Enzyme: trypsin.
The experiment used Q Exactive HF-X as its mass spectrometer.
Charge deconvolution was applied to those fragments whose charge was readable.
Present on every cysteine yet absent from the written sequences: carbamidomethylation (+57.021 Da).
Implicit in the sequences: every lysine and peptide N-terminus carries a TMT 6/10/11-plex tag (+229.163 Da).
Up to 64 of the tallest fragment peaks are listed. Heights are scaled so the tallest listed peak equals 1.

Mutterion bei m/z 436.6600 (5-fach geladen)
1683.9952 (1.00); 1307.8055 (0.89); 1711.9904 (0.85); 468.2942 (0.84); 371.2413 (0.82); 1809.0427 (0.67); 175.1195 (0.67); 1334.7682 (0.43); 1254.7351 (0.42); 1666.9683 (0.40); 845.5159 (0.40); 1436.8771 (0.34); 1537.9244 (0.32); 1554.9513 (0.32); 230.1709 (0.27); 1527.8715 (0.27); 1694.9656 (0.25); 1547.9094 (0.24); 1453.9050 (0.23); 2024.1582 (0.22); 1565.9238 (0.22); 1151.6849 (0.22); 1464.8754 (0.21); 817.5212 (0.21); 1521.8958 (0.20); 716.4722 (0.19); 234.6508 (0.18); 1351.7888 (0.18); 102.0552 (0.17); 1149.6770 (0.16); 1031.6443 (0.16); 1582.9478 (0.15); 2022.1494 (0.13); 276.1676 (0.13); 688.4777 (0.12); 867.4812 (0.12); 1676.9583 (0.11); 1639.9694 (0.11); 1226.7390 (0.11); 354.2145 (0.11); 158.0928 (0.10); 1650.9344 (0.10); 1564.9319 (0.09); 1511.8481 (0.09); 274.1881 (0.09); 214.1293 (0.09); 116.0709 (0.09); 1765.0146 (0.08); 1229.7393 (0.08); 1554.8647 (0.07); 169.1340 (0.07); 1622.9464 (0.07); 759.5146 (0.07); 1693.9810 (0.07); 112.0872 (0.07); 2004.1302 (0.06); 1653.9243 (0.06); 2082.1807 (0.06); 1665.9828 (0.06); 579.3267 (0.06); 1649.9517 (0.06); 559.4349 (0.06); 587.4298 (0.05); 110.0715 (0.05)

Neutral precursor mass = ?
Evaluating 5 × (m/z − 1.00728) gives 2178.264 Da.

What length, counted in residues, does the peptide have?
14 residues in total.

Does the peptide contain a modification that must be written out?
No modification to report.

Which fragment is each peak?
175.1195: y_1 +R; 274.1881: y_2 +V; 371.2413: y_3 +P; 468.2942: y_4 +P; 234.6508: y_4(2+); 1334.7682: y_11; 587.4298: b_1 +K; 716.4722: b_2 +E; 845.5159: b_3 +E; 1582.9478: b_9; 1711.9904: b_10 +E; 1809.0427: b_11 +P; 158.0928: y_1-NH3; 354.2145: y_3-NH3; 579.3267: y_5-H2O; 1254.7351: b_6-NH3; 1351.7888: b_7-NH3; 1464.8754: b_8-NH3; 1564.9319: b_9-H2O; 1565.9238: b_9-NH3; 1693.9810: b_10-H2O; 1694.9656: b_10-NH3; 559.4349: a_1; 688.4777: a_2; 817.5212: a_3; 1554.9513: a_9; 1683.9952: a_10; 102.0552: Imm-E; 112.0872: Imm-R-NH3; 230.1709: tag ion

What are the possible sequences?
KEENRRPLTEPPVR (almost certain)

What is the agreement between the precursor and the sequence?
Calculated m/z 436.6601 implies an error of -0.1 ppm.

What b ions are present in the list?
b1, b2, b3, b9, b10 and b11.